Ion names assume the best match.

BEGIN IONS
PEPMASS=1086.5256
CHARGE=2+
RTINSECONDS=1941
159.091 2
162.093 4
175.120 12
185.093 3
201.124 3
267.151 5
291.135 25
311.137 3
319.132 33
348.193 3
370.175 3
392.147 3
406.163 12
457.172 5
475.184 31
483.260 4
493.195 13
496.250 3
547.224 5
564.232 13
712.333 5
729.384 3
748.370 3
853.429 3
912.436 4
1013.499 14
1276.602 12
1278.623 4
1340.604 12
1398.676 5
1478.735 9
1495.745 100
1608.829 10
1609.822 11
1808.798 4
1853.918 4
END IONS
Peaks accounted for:
y1: 175.120
y4: 496.250
y6: 712.333
y8: 912.436
y9: 1013.499
y13: 1398.676
y14: 1495.745
y14(2+): 748.370
y15: 1608.829
y18: 1853.918
b2: 319.132
b3: 406.163
b4: 493.195
b5: 564.232
y14-NH3: 1478.735
b4-H2O: 475.184
a1: 162.093
a2: 291.135
int(PS): 185.093
int(SL): 201.124
int(PSGQ): 370.175
int(PSGQL): 483.260
y15 M+1: 1609.822
Putative peptide: (+26)-YESSALPSGQLTSLSEYASR (0.85)
PTMs: an acetaldehyde adduct on the N-terminus
Theoretical neutral mass: 2171.0382 Da
Precursor mass error: -0.7 ppm
Intensity explained: 83%
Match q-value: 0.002
Protein: Heat shock protein 75 kDa, mitochondrial (TRAP1, Q12931)
Organism: Homo sapiens
Neutral mass: 2171.037 Da

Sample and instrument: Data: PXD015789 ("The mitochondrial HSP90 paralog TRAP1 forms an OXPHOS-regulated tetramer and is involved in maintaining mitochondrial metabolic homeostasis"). The specimen is from Homo sapiens. The peptides result from digestion with trypsin. Fragment spectra were generated by HCD and measured on Q Exactive.